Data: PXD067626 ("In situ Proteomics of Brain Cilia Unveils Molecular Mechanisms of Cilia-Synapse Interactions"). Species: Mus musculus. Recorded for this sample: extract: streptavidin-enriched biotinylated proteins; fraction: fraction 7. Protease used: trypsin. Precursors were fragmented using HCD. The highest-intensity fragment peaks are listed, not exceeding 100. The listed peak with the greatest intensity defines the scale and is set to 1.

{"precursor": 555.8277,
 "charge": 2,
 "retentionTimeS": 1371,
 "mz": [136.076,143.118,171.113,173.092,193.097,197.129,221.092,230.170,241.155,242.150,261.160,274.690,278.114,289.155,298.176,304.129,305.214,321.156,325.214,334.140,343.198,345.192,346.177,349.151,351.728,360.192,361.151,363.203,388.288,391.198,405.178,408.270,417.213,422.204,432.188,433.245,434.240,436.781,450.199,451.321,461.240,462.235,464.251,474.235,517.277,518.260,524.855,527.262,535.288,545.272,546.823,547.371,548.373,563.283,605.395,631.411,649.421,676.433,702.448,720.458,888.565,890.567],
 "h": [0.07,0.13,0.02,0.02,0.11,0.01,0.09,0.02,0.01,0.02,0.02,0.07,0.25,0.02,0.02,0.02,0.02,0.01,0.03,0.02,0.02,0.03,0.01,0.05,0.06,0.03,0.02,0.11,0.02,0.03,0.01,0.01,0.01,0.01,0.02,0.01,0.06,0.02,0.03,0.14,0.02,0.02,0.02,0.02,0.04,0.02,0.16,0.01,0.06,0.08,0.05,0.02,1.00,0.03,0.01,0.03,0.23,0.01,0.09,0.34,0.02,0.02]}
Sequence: GYGIATPK(tmtpro) 0.99
Chemical formula: C45[13C]7H84N10[15N]2O14; Precursor mass error: +0.3 ppm; Bond coverage: 6 of 7; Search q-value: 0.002
Labelled peaks: y1 = 451.321 | y2 = 548.373 | y3 = 649.421 | y4 = 720.458 | y6 = 890.567 | b2 = 221.092 | b3 = 278.114 | b4 = 391.198 | b5 = 462.235 | b6 = 563.283 | y3-H2O = 631.411 | y4-H2O = 702.448 | y4-H2O++ = 351.728 | y5-H2O++ = 408.270 | y6-H2O++ = 436.781 | b6-H2O = 545.272 | a2 = 193.097 | a4 = 363.203 | a5 = 434.240 | a6 = 535.288 | p-H2O++ = 546.823 | int GI-CO = 143.118 | int GI = 171.113 | int AT = 173.092 | int GIA = 242.150 | int GIAT = 343.198 | Y immonium = 136.076 | whole tag = 305.214